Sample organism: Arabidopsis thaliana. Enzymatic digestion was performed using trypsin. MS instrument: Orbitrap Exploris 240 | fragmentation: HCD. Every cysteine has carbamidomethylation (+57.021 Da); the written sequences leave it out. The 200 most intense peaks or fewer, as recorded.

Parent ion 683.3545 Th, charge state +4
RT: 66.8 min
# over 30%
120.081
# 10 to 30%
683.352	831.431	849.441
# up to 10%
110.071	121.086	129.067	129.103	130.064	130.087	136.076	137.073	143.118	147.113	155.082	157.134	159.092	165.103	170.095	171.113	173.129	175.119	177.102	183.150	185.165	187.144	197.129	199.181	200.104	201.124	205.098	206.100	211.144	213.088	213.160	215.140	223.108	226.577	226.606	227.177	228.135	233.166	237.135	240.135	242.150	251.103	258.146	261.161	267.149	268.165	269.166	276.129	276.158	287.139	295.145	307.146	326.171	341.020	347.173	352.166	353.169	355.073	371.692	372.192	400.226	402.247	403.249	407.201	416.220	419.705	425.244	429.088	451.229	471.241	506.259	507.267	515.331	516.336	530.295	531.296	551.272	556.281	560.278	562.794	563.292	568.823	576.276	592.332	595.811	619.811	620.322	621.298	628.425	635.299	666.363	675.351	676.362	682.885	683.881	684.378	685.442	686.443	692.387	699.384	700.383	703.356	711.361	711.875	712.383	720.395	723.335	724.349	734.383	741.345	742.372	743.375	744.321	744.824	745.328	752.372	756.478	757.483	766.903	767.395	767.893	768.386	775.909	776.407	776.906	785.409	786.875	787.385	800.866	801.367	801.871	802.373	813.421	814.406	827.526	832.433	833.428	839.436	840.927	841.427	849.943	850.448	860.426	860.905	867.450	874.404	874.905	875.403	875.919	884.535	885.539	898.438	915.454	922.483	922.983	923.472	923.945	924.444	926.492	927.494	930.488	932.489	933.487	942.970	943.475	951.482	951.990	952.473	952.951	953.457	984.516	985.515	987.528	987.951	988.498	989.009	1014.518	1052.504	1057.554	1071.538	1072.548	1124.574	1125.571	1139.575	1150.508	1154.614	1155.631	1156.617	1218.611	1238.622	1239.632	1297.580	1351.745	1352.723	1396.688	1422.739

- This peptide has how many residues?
  It contains 27 residues.

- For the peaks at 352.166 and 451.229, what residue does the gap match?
  The gap equals 99.063 and corresponds to valine (V), which has a residue mass of 99.068.

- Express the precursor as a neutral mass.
  Multiplying (m/z − 1.00728) by 4 gives a neutral mass of 2729.389 Da.

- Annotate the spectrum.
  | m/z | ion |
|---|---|
| 175.119 | y1 |
| 402.247 | y4 |
| 515.331 | y5 |
| 628.425 | y6 |
| 685.442 | y7 |
| 756.478 | y8 |
| 827.526 | y9 |
| 884.535 | y10 |
| 839.436 | y25^3 |
| 352.166 | b3 |
| 451.229 | b4 |
| 744.321 | b14^2 |
| 800.866 | b15^2 |
| 874.404 | b16^2 |
| 923.945 | b17^2 |
| 635.299 | b18^3 |
| 987.951 | b19^2 |
| 860.426 | b8-H2O |
| 683.352 | precursor^4 |
| 129.067 | int. GA |
| 143.118 | int. LG-CO |
| 171.113 | int. LG |
| 183.150 | int. PL-CO |
| 197.129 | int. VP |
| 199.181 | int. LL-CO |
| 200.104 | int. GAA |
| 211.144 | int. PL |
| 227.177 | int. LL |
| 228.135 | int. VGA |
| 233.166 | int. LF-CO |
| 237.135 | int. HV |
| 242.150 | int. AGL |
| 261.161 | int. LF |
| 268.165 | int. PLG |
| 110.071 | immonium H |
| 120.081 | immonium F |
| 121.086 | immonium F M+1 |
| 353.169 | b3 M+1 |
| 403.249 | y4 M+1 |
| 516.336 | y5 M+1 |
| 686.443 | y7 M+1 |
| 744.824 | b14^2 M+1 |
| 745.328 | b14^2 M+2 |
| 757.483 | y8 M+1 |
| 801.367 | b15^2 M+1 |
| 801.871 | b15^2 M+2 |
| 802.373 | b15^2 M+3 |
| 874.905 | b16^2 M+1 |
| 875.403 | b16^2 M+2 |
| 885.539 | y10 M+1 |
| 924.444 | b17^2 M+1 |

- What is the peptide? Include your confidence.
  VDHVPLGCGHDNEGLFVGAAGLLGLGR
Probability correct: 0.99
Also possible: none found
Apparently also in the isolation window: FGFFQAINHGVPLDVMEK (3+, m/z 683.68): y1 147.113, b2 205.098, y2 276.158, y3 407.201, y5 621.298, y6 734.383, y7 831.431, y9 987.528, b11 1218.611, y11 1238.622